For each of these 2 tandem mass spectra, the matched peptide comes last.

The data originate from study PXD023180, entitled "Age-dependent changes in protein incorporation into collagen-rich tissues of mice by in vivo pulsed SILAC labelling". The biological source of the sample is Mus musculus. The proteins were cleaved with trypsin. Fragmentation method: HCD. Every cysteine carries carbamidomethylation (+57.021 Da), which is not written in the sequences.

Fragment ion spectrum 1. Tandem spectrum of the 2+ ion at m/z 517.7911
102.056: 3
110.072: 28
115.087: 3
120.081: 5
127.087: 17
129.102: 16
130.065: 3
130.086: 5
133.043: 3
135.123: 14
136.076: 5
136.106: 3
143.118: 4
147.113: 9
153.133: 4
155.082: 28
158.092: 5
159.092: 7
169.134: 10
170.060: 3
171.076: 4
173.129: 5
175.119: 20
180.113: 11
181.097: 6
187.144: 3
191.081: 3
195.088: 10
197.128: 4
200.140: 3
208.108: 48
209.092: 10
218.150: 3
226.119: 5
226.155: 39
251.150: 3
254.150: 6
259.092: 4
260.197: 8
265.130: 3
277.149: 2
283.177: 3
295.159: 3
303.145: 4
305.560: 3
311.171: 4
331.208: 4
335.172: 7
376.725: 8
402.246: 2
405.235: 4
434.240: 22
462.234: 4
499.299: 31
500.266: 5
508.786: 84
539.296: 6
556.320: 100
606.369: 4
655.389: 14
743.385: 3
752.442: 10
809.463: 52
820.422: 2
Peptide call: QPGPVGPAGVR (99%)
PTMs: none
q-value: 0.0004
Neutral mass: 1033.568 Da
Labelled peaks:
- 556.320: y6
- 508.786: prec-18(2+)
- 809.463: y9
- 208.108: b2-18
- 499.299: y5
- 155.082: int(PG)
- 175.119: y1
- 127.087: int(PG-28)
- 655.389: y7
- 169.134: int(PV-28)
- 752.442: y8
- 209.092: b2-17
- 376.725: y8(2+)
- 254.150: int(GPV)
- 539.296: y6-17
- 158.092: y1-17
- 226.119: b2
- 331.208: y3
- 197.128: int(PV)
- 462.234: b5-17
- 311.171: int(GPVG)
- 405.235: y9(2+)
- 743.385: b9-18
- 265.130: b3-18
- 402.246: y4

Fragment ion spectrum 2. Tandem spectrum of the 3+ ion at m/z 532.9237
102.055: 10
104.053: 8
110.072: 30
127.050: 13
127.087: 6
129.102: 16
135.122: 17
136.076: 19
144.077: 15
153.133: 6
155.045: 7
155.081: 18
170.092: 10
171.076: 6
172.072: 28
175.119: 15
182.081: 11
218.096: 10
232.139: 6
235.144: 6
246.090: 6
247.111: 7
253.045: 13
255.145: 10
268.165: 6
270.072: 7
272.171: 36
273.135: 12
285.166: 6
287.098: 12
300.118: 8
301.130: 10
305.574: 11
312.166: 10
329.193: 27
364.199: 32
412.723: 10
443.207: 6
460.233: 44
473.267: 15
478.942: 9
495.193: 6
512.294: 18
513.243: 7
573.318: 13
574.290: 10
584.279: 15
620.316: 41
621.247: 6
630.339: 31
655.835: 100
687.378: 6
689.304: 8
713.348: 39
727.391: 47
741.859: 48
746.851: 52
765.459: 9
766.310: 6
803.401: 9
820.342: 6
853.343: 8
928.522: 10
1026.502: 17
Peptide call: NGDAGRP[+15.9949]GEPGLMGPR (99%)
PTMs: oxidation on P7
Neutral mass: 1595.749 Da
Labelled peaks:
- 655.835: y13(2+)
- 741.859: y15(2+)
- 727.391: y7
- 460.233: y4
- 620.316: y12(2+)
- 713.348: y14(2+)
- 272.171: y2
- 364.199: y7(2+)
- 630.339: y6
- 172.072: b2
- 329.193: y3
- 155.081: int(PG)
- 1026.502: y10
- 144.077: a2
- 175.119: y1
- 573.318: y5
- 287.098: b3
- 255.145: y2-17
- 312.166: y3-17
- 102.055: imm E
- 853.343: b9-17
- 300.118: int(P[+15.9949]GE)
- 104.053: imm M
- 155.045: b2-17
- 270.072: b3-17
- 443.207: y4-17
- 285.166: int(AGR)
- 171.076: int(P[+15.9949]G)
- 127.087: int(PG-28)
- 268.165: int(PGL)